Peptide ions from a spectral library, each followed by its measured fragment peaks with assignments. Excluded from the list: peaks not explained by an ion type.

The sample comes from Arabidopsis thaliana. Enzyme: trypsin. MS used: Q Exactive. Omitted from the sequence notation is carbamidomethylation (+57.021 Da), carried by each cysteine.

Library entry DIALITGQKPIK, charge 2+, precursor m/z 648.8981
{129.102, 21} [y1-H2O],
{147.112, 12} [y1],
{201.122, 64} [a2],
{229.118, 49} [b2],
{287.135, 8} [internal-TGQ],
{300.154, 100} [b3],
{357.246, 12} [y3],
{413.238, 34} [b4],
{534.840, 12} [y10(2+)],
{670.423, 21} [y6],
{771.470, 62} [y7],
{884.552, 51} [y8],
{940.544, 16} [b9],
{1068.663, 8} [y10]
ID confidence: 0.99

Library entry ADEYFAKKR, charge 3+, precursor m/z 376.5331
{84.045, 11} [imm. E-H2O],
{84.081, 40} [imm. K-NH3],
{88.040, 8} [imm. D],
{102.055, 20} [imm. E],
{120.081, 72} [imm. F],
{136.076, 100} [imm. Y],
{159.076, 49} [a2],
{175.119, 79} [y1],
{187.071, 38} [b2],
{217.082, 34} [internal-DE-CO],
{245.076, 40} [internal-DE],
{265.118, 29} [internal-EY-CO],
{293.111, 9} [internal-EY],
{303.214, 23} [y2],
{316.113, 7} [b3],
{325.211, 10} [y5(2+)],
{406.743, 29} [y6(2+)],
{408.139, 16} [internal-DEY],
{431.307, 24} [y3],
{462.258, 39} [y7-H2O(2+)],
{471.263, 13} [y7(2+)],
{502.346, 74} [y4],
{528.774, 34} [y8(2+)],
{649.414, 76} [y5],
{812.475, 28} [y6]
ID confidence: 0.99